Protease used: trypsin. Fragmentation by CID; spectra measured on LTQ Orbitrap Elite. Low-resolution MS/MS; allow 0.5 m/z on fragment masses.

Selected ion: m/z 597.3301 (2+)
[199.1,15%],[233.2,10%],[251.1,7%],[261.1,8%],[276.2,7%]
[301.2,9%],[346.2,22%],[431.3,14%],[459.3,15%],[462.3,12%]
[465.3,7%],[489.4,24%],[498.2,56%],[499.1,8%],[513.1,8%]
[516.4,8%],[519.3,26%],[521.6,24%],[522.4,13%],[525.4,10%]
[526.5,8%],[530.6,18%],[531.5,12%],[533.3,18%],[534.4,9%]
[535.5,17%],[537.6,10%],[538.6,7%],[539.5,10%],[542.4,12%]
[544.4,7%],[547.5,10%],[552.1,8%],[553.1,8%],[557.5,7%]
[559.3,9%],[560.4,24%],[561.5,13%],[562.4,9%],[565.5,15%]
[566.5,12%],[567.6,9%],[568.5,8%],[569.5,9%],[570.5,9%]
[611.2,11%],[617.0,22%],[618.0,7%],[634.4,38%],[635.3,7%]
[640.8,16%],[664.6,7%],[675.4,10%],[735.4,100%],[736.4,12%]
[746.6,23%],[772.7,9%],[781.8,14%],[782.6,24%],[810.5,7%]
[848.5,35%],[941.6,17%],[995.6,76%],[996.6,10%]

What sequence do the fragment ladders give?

The 2+ precursor at m/z 597.3301 corresponds to a neutral mass of 1192.646 Da.

Take water plus a proton (19.018) as the start and read the y series from the C-terminus:
y2 276.2: +257.2 = a gap that could be A + W, or C(+57.02) + P, or E + K/Q, or R + T
y? 462.3: +186.1 = a gap that could be W, or A + D, or E + G, or S + V
y? 519.3: +57.0 = G
y? 634.4: +115.1 = D
y? 735.4: +101.0 = T
y? 848.5: +113.1 = L/I
y? 995.6: +147.1 = F
Mass difference, last y ion to MH+: 198.1 = a gap that could be P + T, or V + V

b fragments, read from the N-terminus, starting with one proton (1.007):
b2 199.1: +198.1 = a gap that could be P + T, or V + V
b3 346.2: +147.1 = F
b4 459.3: +113.1 = L/I
b5 560.4: +101.1 = T
b6 675.4: +115.0 = D

That gives (198.1 Da)FLTDG(186.1 Da)(257.2 Da); these steps do not settle the rest. I and L are not distinguished.

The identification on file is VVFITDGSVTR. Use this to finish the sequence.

198.1 Da is VV, whose residues add up to 198.137.
186.1 Da is SV, whose residues add up to 186.100.
257.2 Da is TR, whose residues add up to 257.149.
Peptide mass: 1192.645 Da (calculated).

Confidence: very strong
Assigned peaks: 276.2 y2; 462.3 y4; 519.3 y5; 634.4 y6; 735.4 y7; 848.5 y8; 995.6 y9; 498.2 y9++; 199.1 b2; 346.2 b3; 459.3 b4; 560.4 b5; 675.4 b6; 251.1 y5-H2O++; 542.4 b5-H2O; 431.3 a4; 635.3 y6 isotope; 736.4 y7 isotope; 996.6 y9 isotope